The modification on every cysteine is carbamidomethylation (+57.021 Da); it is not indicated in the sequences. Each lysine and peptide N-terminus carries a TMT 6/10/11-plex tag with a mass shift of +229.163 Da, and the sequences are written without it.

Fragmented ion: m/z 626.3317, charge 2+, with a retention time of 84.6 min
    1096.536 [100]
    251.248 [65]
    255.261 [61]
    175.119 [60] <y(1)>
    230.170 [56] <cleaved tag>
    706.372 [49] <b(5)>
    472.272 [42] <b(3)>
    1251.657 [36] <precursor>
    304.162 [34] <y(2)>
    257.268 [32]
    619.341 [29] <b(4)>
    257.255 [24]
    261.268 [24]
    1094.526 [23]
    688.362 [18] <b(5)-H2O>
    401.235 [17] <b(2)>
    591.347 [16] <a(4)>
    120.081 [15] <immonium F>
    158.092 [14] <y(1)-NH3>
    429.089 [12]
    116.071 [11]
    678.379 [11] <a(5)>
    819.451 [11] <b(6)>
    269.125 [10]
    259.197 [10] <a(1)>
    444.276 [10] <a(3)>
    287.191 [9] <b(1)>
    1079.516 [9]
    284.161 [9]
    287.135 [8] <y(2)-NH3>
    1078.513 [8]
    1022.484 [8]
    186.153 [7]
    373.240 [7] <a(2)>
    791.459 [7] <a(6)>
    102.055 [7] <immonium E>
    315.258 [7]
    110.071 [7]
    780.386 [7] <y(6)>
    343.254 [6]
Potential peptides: {"GNAFSLEER": "firm"}
Error: +2.4 ppm | Matched intensity: 53% | Backbone bonds with an ion: 8 of 8 | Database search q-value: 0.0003 | Source protein: Malic enzyme (A0A3Q2C6D4) | Position in protein: 44-52 | Residues whose order the peaks leave open: none

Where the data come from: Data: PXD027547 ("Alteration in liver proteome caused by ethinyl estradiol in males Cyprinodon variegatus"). The material is from Cyprinodon variegatus. Recorded for this sample: run type: fraction series; material: liver; sex: male; TMT mix: 5 ethinyl estradiol 100 ng/L pools and 5 solvent control (DMSO) pools; time: 7 days exposure. Protease for the digest: trypsin. Which instrument? LTQ Orbitrap Elite.